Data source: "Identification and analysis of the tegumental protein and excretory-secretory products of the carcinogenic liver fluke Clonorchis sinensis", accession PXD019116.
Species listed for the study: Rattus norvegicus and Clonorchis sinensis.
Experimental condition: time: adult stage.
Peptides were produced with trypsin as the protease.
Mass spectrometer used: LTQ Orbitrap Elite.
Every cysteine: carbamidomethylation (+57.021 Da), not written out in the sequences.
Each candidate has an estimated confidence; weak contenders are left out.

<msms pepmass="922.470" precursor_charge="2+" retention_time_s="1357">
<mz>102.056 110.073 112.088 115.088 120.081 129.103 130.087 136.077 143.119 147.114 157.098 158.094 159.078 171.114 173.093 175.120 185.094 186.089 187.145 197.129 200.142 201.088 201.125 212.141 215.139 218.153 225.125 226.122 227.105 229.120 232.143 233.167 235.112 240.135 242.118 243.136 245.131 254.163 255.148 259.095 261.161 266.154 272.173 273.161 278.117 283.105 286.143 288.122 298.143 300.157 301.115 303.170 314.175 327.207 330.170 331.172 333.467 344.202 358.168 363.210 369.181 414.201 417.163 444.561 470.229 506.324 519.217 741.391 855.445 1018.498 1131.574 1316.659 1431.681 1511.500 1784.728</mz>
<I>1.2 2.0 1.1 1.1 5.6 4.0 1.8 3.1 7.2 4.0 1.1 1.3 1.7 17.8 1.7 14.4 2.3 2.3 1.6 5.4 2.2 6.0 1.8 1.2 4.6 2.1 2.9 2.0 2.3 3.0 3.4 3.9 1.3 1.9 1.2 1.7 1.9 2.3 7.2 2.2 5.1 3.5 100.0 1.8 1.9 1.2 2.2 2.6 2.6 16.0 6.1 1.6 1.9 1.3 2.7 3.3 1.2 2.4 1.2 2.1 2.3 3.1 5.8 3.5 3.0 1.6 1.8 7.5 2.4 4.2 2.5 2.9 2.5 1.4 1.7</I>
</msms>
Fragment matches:
y1	175.120
y2	272.173
y7	741.391
y9	1018.498
y10	1131.574
y12	1316.659
y13	1431.681
b2	171.114
b3	300.157
y1-17	158.094
y2-18	254.163
y2-17	255.148
a2	143.119
internal PS-28	157.098
internal AE-28	173.093
internal PS	185.094
internal GQ	186.089
internal AE	201.088
internal ID-28	201.125
internal EI-28	215.139
internal EI-18	225.125
internal ID	229.120
internal EI	243.136
internal YN	278.117
internal IDG	286.143
internal DGQ	301.115
internal AEI	314.175
internal IDGQ	414.201
internal PSGID	470.229
immonium E	102.056
immonium R-17	112.088
immonium Y	136.077
Proposed sequence: VAEIDGQIYNPSGIDPR
How sure: almost certain
Could also be: none close
Elemental formula: C80H126N22O28
Monoisotopic mass: 1842.9112 Da
Backbone bonds with an ion: 9 of 16
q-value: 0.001
Observed mass: 1842.925 Da
Residues whose order the peaks leave open: V1-A2, G6-Q7, Y9-N10, P11-D15